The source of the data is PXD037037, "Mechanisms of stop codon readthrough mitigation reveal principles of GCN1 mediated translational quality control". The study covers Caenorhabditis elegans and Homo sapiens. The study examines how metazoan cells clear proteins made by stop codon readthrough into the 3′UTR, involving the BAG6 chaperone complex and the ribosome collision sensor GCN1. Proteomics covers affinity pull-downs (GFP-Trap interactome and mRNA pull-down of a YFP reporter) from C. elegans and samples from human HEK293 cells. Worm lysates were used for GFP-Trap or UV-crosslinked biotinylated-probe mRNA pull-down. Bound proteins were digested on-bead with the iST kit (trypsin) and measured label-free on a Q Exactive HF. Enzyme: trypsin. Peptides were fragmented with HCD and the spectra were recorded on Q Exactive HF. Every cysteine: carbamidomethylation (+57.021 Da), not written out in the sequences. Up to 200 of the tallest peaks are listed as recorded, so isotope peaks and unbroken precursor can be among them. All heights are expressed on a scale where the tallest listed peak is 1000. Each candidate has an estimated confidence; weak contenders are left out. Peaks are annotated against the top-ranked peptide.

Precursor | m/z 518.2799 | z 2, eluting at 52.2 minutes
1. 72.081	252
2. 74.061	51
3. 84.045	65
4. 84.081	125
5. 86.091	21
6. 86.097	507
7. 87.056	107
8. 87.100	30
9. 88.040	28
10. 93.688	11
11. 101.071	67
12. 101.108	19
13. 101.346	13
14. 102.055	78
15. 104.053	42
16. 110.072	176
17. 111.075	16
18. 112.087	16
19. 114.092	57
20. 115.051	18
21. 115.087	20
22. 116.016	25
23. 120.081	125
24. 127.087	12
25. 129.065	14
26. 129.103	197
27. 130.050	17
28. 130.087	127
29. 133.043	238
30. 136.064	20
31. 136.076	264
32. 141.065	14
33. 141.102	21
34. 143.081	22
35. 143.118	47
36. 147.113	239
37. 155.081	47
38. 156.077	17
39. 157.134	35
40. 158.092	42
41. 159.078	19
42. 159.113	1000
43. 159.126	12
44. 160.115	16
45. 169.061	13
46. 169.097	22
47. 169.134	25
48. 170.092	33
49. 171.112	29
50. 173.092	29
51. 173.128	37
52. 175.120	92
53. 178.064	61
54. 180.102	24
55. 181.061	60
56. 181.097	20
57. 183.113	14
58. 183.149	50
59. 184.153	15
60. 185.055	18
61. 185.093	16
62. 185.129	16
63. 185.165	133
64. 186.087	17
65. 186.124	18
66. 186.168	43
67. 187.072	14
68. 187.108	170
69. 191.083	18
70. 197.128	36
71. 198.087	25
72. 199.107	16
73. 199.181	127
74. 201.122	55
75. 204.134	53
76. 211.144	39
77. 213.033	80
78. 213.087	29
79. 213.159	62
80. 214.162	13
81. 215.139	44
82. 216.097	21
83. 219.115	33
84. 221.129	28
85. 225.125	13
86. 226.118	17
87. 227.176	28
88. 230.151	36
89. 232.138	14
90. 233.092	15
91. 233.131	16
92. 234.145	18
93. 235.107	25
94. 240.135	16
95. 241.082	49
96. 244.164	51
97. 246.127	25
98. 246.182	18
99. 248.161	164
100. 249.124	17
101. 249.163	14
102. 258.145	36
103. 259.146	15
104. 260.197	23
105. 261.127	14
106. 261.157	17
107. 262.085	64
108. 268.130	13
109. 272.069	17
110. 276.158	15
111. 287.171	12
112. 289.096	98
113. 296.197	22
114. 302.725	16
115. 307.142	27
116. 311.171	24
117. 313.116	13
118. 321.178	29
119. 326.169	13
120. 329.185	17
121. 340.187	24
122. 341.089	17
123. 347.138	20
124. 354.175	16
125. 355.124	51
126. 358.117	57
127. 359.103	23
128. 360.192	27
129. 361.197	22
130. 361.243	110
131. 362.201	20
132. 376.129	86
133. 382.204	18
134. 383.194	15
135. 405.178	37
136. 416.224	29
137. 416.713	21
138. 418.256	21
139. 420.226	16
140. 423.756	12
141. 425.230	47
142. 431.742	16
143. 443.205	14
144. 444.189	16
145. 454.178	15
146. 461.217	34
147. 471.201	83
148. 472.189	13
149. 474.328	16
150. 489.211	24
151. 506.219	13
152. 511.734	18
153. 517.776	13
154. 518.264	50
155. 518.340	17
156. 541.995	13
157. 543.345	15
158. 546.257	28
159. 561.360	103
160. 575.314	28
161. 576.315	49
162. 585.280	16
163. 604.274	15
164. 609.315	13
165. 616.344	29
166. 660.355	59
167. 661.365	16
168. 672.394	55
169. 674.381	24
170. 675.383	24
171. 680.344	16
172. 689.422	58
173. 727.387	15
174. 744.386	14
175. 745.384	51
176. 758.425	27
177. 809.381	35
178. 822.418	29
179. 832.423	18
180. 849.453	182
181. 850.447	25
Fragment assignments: y1 +K = 147.113, y2 +T = 248.161, y3 +L = 361.243, y4 +I = 474.328, y5 +S = 561.360, y6 +Q = 689.422, y7 +C = 849.453, y7++ = 425.230, b2 +SV = 187.108, b3 +C = 347.138, y1-H2O = 129.103, y1-NH3 = 130.087, y2-H2O = 230.151, y5-H2O = 543.345, y6-NH3 = 672.394, y7-NH3 = 832.423, y7-H2O++ = 416.224, y7-NH3++ = 416.713, b2-H2O = 169.097, a2 = 159.113, internal SI-CO = 173.128, internal SI-H2O = 183.113, internal LT-H2O = 197.128, internal QS-H2O = 198.087, internal IL-CO = 199.181, internal SI = 201.122, internal LT = 215.139, internal QS = 216.097, internal IL = 227.176, internal CQ = 289.096, internal QSI-H2O = 311.171, internal QSI = 329.185, internal CQS-H2O = 358.117, internal CQS = 376.129, internal CQSI = 489.211, immonium V = 72.081, immonium T = 74.061, immonium Q-NH3 = 84.045, immonium K-NH3 = 84.081, immonium L/I = 86.097, immonium Q = 101.071, immonium K = 101.108, immonium C(cam) = 133.043, immonium L/I M+1 = 87.100, a2 M+1 = 160.115, y2 M+1 = 249.163
Putative IDs:
#1 SVCQSILTK - 0.99
Theoretical neutral mass: 1034.5430 Da
Error: +2.1 ppm
Share of listed intensity explained: 53%
Organism: Caenorhabditis elegans
Neutral mass: 1034.545 Da
Order taken from the database: S1-V2